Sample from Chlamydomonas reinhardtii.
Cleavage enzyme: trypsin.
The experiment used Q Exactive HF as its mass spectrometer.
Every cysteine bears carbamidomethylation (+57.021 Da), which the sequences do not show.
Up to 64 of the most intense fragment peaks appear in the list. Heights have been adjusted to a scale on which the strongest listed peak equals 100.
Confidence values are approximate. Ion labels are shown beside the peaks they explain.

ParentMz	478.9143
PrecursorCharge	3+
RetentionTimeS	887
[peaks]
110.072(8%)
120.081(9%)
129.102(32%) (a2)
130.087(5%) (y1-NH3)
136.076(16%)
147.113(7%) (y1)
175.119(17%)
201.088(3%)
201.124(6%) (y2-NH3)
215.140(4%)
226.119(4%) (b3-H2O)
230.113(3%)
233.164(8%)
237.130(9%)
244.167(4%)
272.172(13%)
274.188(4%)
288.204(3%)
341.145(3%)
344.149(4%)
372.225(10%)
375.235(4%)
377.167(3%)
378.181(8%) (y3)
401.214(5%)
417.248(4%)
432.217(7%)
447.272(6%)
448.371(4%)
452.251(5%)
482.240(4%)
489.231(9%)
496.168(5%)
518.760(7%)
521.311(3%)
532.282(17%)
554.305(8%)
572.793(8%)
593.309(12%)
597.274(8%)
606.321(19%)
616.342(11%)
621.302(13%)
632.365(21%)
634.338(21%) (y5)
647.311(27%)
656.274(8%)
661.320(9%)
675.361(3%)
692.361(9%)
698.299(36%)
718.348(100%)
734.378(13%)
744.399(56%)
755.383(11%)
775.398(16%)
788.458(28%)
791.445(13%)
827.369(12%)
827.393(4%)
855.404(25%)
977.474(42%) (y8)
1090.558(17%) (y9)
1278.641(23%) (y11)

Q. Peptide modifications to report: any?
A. No modification to report.

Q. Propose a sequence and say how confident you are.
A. GVSTLDDIKQCAK
Estimated probability: 0.99

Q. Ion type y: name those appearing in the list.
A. y1, y3, y5, y8, y9 and y11.

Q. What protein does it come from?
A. Uncharacterized protein (CHLRE_03g190281v5, A0A2K3DYD4), residues 97 to 109 (not unique: other genes encoding it, 1).